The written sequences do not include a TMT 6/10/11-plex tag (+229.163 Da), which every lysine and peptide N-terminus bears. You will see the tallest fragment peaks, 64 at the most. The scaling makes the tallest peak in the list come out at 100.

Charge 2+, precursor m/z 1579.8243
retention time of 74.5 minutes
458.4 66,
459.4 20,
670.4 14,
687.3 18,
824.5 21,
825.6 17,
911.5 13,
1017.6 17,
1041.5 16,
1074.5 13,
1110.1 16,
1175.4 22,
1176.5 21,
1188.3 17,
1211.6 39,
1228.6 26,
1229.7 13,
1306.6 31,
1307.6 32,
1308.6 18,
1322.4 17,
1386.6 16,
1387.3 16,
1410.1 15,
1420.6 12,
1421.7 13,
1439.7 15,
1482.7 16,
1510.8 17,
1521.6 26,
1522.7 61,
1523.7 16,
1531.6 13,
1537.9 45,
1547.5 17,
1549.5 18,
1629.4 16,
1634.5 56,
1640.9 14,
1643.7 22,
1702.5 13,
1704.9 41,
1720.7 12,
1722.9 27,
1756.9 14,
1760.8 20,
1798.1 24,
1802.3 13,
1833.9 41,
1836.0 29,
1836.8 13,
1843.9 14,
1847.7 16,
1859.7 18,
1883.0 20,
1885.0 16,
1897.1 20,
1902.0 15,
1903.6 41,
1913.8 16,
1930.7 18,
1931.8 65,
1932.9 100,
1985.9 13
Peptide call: IDGPVISESTPIAETIMASSNESLVVNR (probable)
Modifications: only the fixed ones
Precursor error: -1.2 ppm
Backbone bonds with an ion: 10 of 27
Neutral mass: 3157.634 Da
Fragment matches: [(458.4, "b2"), (459.4, "b2 13C"), (670.4, "y6-NH3"), (687.3, "y6"), (824.5, "b6"), (911.5, "b7"), (1017.6, "y9"), (1175.4, "y11"), (1176.5, "y11 13C"), (1228.6, "b10"), (1229.7, "b10 13C"), (1306.6, "y12"), (1307.6, "b11-H2O"), (1308.6, "b11-H2O 13C"), (1420.6, "b12-H2O"), (1720.7, "y16"), (1833.9, "y17"), (1930.7, "y18")]

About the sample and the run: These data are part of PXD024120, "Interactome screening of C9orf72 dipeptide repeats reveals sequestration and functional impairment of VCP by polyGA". The specimen is from Homo sapiens. Enzyme used for proteolysis: trypsin. Acquisition details: instrument Orbitrap Fusion Lumos, fragmentation CID. Fragment m/z values are accurate only to about 0.5.